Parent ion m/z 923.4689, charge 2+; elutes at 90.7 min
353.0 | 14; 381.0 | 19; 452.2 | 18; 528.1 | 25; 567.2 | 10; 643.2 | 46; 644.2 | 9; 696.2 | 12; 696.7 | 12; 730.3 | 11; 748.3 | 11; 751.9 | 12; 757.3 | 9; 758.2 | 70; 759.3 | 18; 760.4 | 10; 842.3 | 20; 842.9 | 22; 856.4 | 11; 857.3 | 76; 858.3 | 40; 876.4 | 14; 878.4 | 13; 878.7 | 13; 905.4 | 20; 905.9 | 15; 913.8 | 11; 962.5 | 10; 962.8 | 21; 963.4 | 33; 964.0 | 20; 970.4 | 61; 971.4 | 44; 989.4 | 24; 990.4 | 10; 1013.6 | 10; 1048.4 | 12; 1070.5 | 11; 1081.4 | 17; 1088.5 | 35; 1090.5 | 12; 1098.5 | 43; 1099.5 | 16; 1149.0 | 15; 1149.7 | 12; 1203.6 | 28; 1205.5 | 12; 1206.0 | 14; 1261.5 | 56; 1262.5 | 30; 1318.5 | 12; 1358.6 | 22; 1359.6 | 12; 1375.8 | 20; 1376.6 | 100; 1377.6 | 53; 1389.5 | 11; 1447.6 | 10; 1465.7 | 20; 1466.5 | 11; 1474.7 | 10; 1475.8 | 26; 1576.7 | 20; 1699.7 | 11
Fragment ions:
381.0 y_3
452.2 b_5-H2O
528.1 y_4
567.2 b_6-H2O
643.2 y_5
644.2 y_5+i
730.3 b_7-H2O
748.3 b_7
758.2 y_6
759.3 y_6+i
857.3 y_7
858.3 y_7+i
876.4 b_8
970.4 y_8
971.4 y_8+i
989.4 b_9
990.4 b_9+i
1070.5 b_10-H2O
1081.4 y_9-NH3
1088.5 b_10
1098.5 y_9
1099.5 y_9+i
1203.6 b_11
1261.5 y_10
1262.5 y_10+i
1318.5 b_12
1376.6 y_11
1377.6 y_11+i
1447.6 b_13-H2O
1465.7 b_13
1466.5 b_13+i
1475.8 y_12
1576.7 y_13
1699.7 b_15
Best candidate: VGLTVDYQIVDN(+0.98)FYAK (99%)
Modifications: deamidation on N12
Molecular formula: C86H128N18O27
Theoretical neutral mass: 1844.9196 Da
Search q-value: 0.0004
Measured neutral mass: 1844.923 Da
Order not shown by the fragments: V1-L3, Y14-A15

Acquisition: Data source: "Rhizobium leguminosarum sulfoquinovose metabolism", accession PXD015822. Sample species: Rhizobium cf. leguminosarum. Sample conditions: material: whole cell lysate; treatment: sulfoquinovose. Proteolysis: trypsin. Fragmentation: CID; instrument: LTQ Orbitrap Elite. Expect fragment mass errors of up to 0.5 m/z.